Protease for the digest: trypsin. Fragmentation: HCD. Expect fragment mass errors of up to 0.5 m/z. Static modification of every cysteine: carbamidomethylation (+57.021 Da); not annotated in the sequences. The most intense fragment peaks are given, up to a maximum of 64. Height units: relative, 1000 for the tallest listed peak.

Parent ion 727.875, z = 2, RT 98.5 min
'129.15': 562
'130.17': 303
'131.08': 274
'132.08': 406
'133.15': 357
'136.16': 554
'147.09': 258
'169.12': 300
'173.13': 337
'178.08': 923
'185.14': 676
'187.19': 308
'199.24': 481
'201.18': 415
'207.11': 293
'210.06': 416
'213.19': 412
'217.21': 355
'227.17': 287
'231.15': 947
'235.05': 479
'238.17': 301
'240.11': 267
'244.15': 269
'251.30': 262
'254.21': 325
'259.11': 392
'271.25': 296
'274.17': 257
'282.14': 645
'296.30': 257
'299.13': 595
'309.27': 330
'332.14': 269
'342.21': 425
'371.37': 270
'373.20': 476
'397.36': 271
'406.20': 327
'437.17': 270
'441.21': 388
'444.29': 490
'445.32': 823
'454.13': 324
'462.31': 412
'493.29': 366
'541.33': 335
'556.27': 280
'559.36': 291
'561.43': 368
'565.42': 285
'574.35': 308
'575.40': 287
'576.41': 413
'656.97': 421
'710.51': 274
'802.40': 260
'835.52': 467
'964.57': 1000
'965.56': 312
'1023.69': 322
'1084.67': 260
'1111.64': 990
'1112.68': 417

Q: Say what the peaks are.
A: {"y1 +L": 132.08, "y2 +V": 231.15, "b2 +DK": 244.15, "b3 +E": 373.20, "b5 +VS": 559.36, "b7 +FE": 835.52, "b8 +E": 964.57, "b9 +F": 1111.64, "b9++": 556.27, "y2-H2O": 213.19, "b2-NH3": 227.17, "b5-H2O": 541.33, "b8 iso1": 965.56, "b9 iso1": 1112.68}

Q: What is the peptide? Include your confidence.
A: DKEVSFEEFIVL (almost certain, 99%)

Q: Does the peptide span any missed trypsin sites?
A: 1 in total, after K2.

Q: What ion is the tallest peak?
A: m/z 964.57 is assigned as b8, that is, the first 8 residues (DKEVSFEE), charge 1+.

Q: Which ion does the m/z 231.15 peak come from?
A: The peak at m/z 231.15 belongs to y2, i.e. the last 2 residues (VL), charge 1+.

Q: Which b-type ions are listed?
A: b2, b3, b5, b7, b8 and b9.